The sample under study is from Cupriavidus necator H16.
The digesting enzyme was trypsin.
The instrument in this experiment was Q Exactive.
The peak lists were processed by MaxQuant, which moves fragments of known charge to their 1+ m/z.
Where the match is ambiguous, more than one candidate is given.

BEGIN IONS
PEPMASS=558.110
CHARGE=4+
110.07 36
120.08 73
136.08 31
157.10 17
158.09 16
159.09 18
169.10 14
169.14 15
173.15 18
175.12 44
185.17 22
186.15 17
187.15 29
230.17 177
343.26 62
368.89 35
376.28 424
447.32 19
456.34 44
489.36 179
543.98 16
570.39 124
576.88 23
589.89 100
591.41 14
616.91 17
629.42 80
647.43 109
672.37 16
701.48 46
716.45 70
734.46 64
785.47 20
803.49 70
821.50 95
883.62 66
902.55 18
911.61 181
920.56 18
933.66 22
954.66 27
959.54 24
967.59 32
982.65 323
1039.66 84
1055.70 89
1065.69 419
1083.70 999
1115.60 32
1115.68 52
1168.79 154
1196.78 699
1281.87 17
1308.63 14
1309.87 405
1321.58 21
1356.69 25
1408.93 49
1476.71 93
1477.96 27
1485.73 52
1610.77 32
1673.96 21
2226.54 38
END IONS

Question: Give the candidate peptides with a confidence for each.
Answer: [+229.1629]-GK[+229.1629]GPIATILVSSGTLK[+229.1629] [very strong]

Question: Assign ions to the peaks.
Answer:
| m/z | ion |
|---|---|
| 230.17 | whole tag |
| 376.28 | y1 |
| 489.36 | y2 |
| 589.89 | b8-H2O^2 |
| 629.42 | y4-H2O |
| 647.43 | y4 |
| 701.48 | b3 |
| 716.45 | y12^2 |
| 734.46 | y5 |
| 803.49 | y6-H2O |
| 821.50 | y6 |
| 883.62 | a5 |
| 902.55 | y7-H2O |
| 911.61 | b5 |
| 920.56 | y7 |
| 954.66 | a6 |
| 982.65 | b6 |
| 1055.70 | a7 |
| 1065.69 | b7-H2O |
| 1083.70 | b7 |
| 1168.79 | a8 |
| 1196.78 | b8 |
| 1281.87 | a9 |
| 1309.87 | b9 |
| 1408.93 | b10 |
| 1477.96 | b11-H2O |